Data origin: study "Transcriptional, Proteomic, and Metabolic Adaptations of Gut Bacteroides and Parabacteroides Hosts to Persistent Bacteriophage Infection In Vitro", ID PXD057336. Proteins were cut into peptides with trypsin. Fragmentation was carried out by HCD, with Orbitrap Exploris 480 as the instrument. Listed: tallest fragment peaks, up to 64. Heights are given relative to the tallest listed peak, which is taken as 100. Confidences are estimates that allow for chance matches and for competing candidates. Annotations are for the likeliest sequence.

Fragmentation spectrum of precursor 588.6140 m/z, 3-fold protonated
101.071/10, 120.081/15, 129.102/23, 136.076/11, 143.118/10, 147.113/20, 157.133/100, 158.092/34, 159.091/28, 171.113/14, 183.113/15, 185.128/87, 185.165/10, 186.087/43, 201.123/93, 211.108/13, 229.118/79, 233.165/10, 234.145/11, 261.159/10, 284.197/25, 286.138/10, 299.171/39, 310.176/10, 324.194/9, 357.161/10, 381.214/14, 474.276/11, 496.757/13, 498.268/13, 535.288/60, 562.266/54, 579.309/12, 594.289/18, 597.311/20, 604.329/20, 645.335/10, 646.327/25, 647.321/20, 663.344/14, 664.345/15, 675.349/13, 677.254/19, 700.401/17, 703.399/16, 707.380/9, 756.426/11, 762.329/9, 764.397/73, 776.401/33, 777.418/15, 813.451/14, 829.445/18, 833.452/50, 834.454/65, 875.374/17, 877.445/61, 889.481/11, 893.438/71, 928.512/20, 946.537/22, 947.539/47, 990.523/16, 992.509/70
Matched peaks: 147.11 [y1 +K]; 234.15 [y2 +S]; 604.33 [y5 +IEQ]; 703.40 [y6 +V]; 889.48 [y7 +W]; 990.52 [y8 +T]; 677.25 [b5]; 129.10 [y1-18]; 535.29 [y9-18(2+)]; 101.07 [imm Q]; 159.09 [imm W]
ID: M[+15.9949]REEDPTWVIEQSK
Match confidence: high, 90%
PTMs: oxidation on M1; Formula: C75H118N20O27S; Theoretical neutral mass: 1762.8196 Da; Error: +0.3 ppm; Backbone bonds with an ion: 7 of 13
Probable second peptide in the scan: NALTTLPM[+15.9949]GGGK, charge 2, m/z 588.31; its peaks: 186.09 [b2]; 299.17 [b3]; 562.27 [y6]; 675.35 [y7]; 776.40 [y8]; 877.45 [y9]